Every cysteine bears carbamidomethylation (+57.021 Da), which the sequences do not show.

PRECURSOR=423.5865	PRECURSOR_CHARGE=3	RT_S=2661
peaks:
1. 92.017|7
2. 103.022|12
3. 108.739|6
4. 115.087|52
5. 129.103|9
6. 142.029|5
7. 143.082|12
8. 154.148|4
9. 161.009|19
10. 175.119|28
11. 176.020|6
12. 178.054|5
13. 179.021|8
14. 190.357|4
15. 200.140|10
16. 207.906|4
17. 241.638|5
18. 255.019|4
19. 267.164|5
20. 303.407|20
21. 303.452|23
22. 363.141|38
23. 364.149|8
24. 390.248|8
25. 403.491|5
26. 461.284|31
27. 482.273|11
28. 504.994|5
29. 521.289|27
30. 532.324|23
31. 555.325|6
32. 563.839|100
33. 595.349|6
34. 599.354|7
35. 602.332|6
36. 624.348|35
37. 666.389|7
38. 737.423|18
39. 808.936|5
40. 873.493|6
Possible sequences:
1. AAPRLDIAASKR (99%)
Modifications: none
Molecular formula: C54H97N19O16
Calculated mass: 1267.7361 Da
Matched intensity: 55%
Protein match: Nuclear nucleic acid-binding protein C1D (Dvir\GJ18423, B4MCF6)
Residues: 114-125
Species: Drosophila virilis
Fragment ions:
a2: 115.09
b2: 143.08
y1: 175.12
y3: 390.25
y4: 461.28
PRLD internal: 482.27
y5: 532.32
y10-NH3 2+: 555.33
y10 2+: 563.84
y11 2+: 599.35
b6: 624.35
b7: 737.42

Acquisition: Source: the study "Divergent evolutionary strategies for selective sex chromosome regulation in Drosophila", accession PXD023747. Source organism: Drosophila virilis. The study asks how the dosage compensation complex selects X-chromosome binding sites in Drosophila virilis compared with D. melanogaster. FLAG-tagged virilis MSL2 was affinity-purified and its interacting proteins identified by label-free mass spectrometry against FLAG-only control pull-downs, with 4 biological replicates each. Recorded for this sample: treatment: FLAG pull-down of MSL2vir-FLAG; extract: anti-FLAG affinity purification, on-bead tryptic digest. Enzyme: trypsin. Fragmentation was carried out by HCD, with Q Exactive HF as the instrument.